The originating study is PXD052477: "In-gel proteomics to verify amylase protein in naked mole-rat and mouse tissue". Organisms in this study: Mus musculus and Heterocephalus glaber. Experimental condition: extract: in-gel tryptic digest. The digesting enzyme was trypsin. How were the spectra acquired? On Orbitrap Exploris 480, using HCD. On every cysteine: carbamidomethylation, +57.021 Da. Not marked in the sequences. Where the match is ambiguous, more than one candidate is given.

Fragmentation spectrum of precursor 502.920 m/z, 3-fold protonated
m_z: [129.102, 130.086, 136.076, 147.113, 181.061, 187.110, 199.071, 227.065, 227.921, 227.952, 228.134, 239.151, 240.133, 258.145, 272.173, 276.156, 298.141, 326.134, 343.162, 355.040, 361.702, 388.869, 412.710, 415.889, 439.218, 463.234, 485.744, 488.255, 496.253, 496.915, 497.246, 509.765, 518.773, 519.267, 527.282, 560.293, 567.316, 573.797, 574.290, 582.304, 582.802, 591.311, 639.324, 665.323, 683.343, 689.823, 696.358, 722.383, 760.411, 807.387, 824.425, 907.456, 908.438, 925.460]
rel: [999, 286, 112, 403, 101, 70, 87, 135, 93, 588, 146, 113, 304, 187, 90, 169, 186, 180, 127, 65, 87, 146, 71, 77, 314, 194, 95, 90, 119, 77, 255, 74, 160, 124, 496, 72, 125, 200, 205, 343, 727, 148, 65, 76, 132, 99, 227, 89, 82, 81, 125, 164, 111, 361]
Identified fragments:
mz,ion
147.113,y1
276.156,y2
439.218,y3
567.316,y4
696.358,y5
824.425,y6
412.710,y6++
925.460,y7
463.234,y7++
527.282,y8++
591.311,y9++
227.065,b2
326.134,b3
683.343,b6
129.102,y1-H2O
130.086,y1-NH3
258.145,y2-H2O
807.387,y6-NH3
907.456,y7-H2O
908.438,y7-NH3
518.773,y8-NH3++
582.304,y9-H2O++
582.802,y9-NH3++
665.323,b6-H2O
199.071,a2
298.141,a3
496.915,p-H2O+++
497.246,p-NH3+++
228.134,int(VQ)
343.162,int(DVQ)
136.076,imm Y
Matches:
#1 (pyro)-QDVQKTQEKYEK: 0.99
Calculated monoisotopic mass: 1505.7362 Da
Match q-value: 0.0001
Observed mass: 1505.738 Da
Order not fixed by the main ion series: Q1-D2